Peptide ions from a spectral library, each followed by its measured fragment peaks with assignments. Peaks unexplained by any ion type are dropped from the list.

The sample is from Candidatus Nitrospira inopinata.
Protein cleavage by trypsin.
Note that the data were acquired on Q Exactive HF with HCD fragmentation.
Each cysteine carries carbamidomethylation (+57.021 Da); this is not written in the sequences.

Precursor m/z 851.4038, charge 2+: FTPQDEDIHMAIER
120.08  14.4 [immonium F] | 175.12  34.8 [y1+] | 198.12  9.9 [PQ-CO internal] | 221.13  22.3 [a2+] | 226.12  37.3 [PQ internal] | 244.09  3.0 [QD internal] | 249.12  9.0 [b2+] | 304.16  12.3 [y2+]
341.15  22.5 [PQD internal] | 417.25  10.7 [y3+] | 442.19  3.7 [TPQD internal] | 470.19  8.3 [PQDE internal] | 488.28  21.4 [y4+] | 557.27  3.0 [y9++] | 585.22  20.0 [PQDED internal] | 614.79  5.8 [y10++]
619.32  26.5 [y5+] | 669.81  11.5 [y11-H2O++] | 670.30  22.0 [y11-NH3++] | 678.82  8.7 [y11++] | 698.30  3.8 [PQDEDI internal] | 718.34  7.1 [y12-H2O++] | 727.34  100.0 [y12++] | 756.38  42.9 [y6+]
777.87  5.9 [y13++] | 869.47  27.6 [y7+] | 984.49  19.2 [y8+] | 1113.54  19.9 [y9+] | 1228.56  52.0 [y10+] | 1338.62  3.0 [y11-H2O+] | 1339.60  6.6 [y11-NH3+] | 1356.62  11.0 [y11+]
1453.68  26.9 [y12+]
How sure: 0.99

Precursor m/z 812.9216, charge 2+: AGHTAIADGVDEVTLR
173.06  10.1 [DG internal] | 175.12  34.5 [y1+] | 195.09  11.8 [GH internal] | 238.13  6.3 [a3+] | 239.11  27.2 [HT internal] | 248.11  22.6 [b3-H2O+] | 266.13  62.6 [b3+] | 292.14  5.9 [HTA-H2O internal]
296.14  5.8 [GHT internal] | 310.15  5.9 [HTA internal] | 339.18  8.0 [a4+] | 349.16  20.9 [b4-H2O+] | 367.17  41.2 [b4+] | 389.25  9.3 [y3+] | 410.22  11.8 [a5+] | 420.20  51.4 [b5-H2O+]
438.21  58.3 [b5+] | 488.32  14.3 [y4+] | 523.30  10.9 [a6+] | 533.28  20.6 [b6-H2O+] | 551.29  33.8 [b6+] | 604.32  6.6 [b7-H2O+] | 617.36  38.9 [y5+] | 622.33  9.4 [b7+]
732.39  10.2 [y6+] | 737.36  6.6 [b8+] | 739.89  29.2 [y14-H2O++] | 748.89  8.1 [y14++] | 749.39  9.6 [y14++ 13C] | 803.91  26.7 [precursor-H2O++] | 804.42  29.2 [precursor-H2O++ 13C] | 888.48  74.9 [y8+]
1003.51  38.1 [y9+] | 1074.54  100.0 [y10+] | 1187.63  60.3 [y11+] | 1258.67  59.4 [y12+] | 1359.72  45.8 [y13+]
How sure: 0.99

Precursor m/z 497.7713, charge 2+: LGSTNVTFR
72.08  6.3 [immonium V] | 74.06  5.0 [immonium T] | 86.10  100.0 [immonium L/I] | 87.06  2.7 [immonium N] | 112.09  1.6 [immonium R-NH3] | 120.08  3.4 [immonium F] | 143.12  9.6 [a2+] | 145.06  2.7 [GS internal]
158.09  2.2 [y1-NH3+] | 161.09  4.0 [ST-CO internal] | 171.08  3.9 [ST-H2O internal] | 171.11  25.5 [b2+] | 175.12  15.3 [y1+] | 189.09  3.5 [ST internal] | 216.10  2.4 [TN internal] | 240.13  3.0 [b3-H2O+]
258.15  4.6 [b3+] | 285.12  2.1 [STN-H2O internal] | 303.13  1.6 [STN internal] | 305.16  2.1 [y2-NH3+] | 322.19  8.5 [y2+] | 341.18  1.9 [b4-H2O+] | 360.20  1.8 [y6-H2O++] | 403.71  3.0 [y7-H2O++]
406.21  2.9 [y3-NH3+] | 423.24  29.7 [y3+] | 432.22  3.0 [y8-H2O++] | 488.77  1.6 [precursor-H2O++] | 522.30  17.6 [y4+] | 619.32  3.6 [y5-NH3+] | 636.35  26.1 [y5+] | 737.40  15.1 [y6+]
824.43  19.7 [y7+] | 863.44  4.6 [y8-H2O+] | 881.45  40.7 [y8+]
How sure: 0.99